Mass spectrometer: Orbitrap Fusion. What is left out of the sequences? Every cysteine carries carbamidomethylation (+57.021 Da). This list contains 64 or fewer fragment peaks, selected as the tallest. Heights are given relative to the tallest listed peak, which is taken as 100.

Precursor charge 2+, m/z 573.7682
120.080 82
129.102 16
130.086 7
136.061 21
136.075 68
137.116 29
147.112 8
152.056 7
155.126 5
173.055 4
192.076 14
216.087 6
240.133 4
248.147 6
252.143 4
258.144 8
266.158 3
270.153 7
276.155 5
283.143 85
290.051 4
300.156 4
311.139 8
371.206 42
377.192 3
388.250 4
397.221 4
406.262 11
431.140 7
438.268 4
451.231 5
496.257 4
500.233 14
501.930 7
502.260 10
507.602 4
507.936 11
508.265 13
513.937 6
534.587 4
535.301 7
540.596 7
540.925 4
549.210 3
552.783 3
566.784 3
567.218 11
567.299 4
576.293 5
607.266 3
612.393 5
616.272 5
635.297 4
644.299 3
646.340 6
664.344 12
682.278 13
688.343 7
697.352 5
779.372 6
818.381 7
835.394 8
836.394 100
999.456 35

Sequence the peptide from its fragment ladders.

With a charge of 2+, the precursor at m/z 573.7682 amounts to 1145.522 Da as a neutral molecule.

y ions: C-terminus first, starting mass water plus a proton (19.018):
y1 155.126: +136.108 = K(+8.01)
y2 270.153: +115.027 = D
y3 406.262: +136.109 = K(+8.01)
y4 535.301: +129.039 = E
y5 664.344: +129.043 = E
y6 779.372: +115.028 = D
y7 836.394: +57.022 = G
y8 999.456: +163.062 = Y
From the end of the y ladder to the whole peptide (MH+): 147.07 = F

The sequence assigned to this spectrum is FYGDEEK[Label:13C(6)15N(2)]DK[Label:13C(6)15N(2)], and its computed mass is 1145.521 Da.

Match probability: 99%
Matched peaks: 836.394 = y7; 283.143 = a2; 120.080 = immonium F; 136.075 = immonium Y; 999.456 = y8; 137.116 = y1-18; 500.233 = y8^2; 664.344 = y5; 406.262 = y3; 311.139 = b2; 818.381 = y7-18; 431.140 = internal-GDEE; 270.153 = y2; 535.301 = y4; 779.372 = y6; 646.340 = y5-18; 248.147 = internal-EK[Label:13C(6)15N(2)]-18; 155.126 = y1; 173.055 = internal-GD; 252.143 = y2-18; 388.250 = y3-18; 266.158 = internal-EK[Label:13C(6)15N(2)]